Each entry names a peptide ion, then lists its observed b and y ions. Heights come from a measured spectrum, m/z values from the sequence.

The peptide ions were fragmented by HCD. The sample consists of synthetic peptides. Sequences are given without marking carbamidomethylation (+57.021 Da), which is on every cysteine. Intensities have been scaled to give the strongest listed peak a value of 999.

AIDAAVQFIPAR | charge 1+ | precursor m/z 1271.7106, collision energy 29
[
> 175.119 69 (y(1))
> 343.209 160 (y(3))
> 371.193 19 (b(4))
> 442.230 77 (b(5))
> 456.293 49 (y(4))
> 541.298 69 (b(6))
> 603.361 34 (y(5))
> 669.357 65 (b(7))
> 731.420 30 (y(6))
> 816.425 197 (b(8))
> 901.525 29 (y(8))
> 929.509 119 (b(9))
> 972.562 999 (y(9))
> 1087.589 39 (y(10))
> 1097.599 9 (b(11))
]

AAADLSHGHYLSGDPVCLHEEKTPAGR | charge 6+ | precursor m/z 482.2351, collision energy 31
[
> 143.081 325 (b(2))
> 175.119 153 (y(1))
> 200.619 466 (y(4) 2+)
> 232.140 82 (y(2))
> 251.143 105 (y(5) 2+)
> 303.178 271 (y(3))
> 400.230 999 (y(4))
> 430.704 86 (b(9) 2+)
> 498.232 95 (b(15) 3+)
> 498.589 336 (y(13) 3+)
> 501.278 205 (y(5))
> 512.236 88 (b(10) 2+)
> 512.762 222 (y(9) 2+)
> 569.304 108 (y(10) 2+)
> 629.373 32 (y(6))
> 640.805 109 (b(13) 2+)
> 649.320 544 (y(11) 2+)
> 698.318 79 (b(14) 2+)
> 698.854 210 (y(12) 2+)
> 747.380 589 (y(13) 2+)
> 758.416 114 (y(7))
> 833.404 76 (y(15) 2+)
> 876.920 141 (y(16) 2+)
> 887.458 147 (y(8))
> 1024.517 80 (y(9))
]

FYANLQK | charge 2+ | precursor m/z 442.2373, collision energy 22
[
> 147.113 42 (y(1))
> 275.171 30 (y(2))
> 311.139 213 (b(2))
> 368.703 31 (y(6) 2+)
> 382.176 23 (b(3))
> 388.255 26 (y(3))
> 496.219 9 (b(4))
> 502.298 80 (y(4))
> 573.336 999 (y(5))
> 609.303 12 (b(5))
> 736.399 273 (y(6))
]

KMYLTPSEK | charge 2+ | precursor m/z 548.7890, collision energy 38
[
> 147.113 122 (y(1))
> 260.143 54 (b(2))
> 276.155 108 (y(2))
> 363.187 160 (y(3))
> 423.206 40 (b(3))
> 460.240 999 (y(4))
> 536.290 30 (b(4))
> 561.288 254 (y(5))
> 637.338 42 (b(5))
> 674.372 100 (y(6))
> 821.423 10 (b(7))
> 837.435 236 (y(7))
> 950.465 25 (b(8))
> 968.476 116 (y(8))
]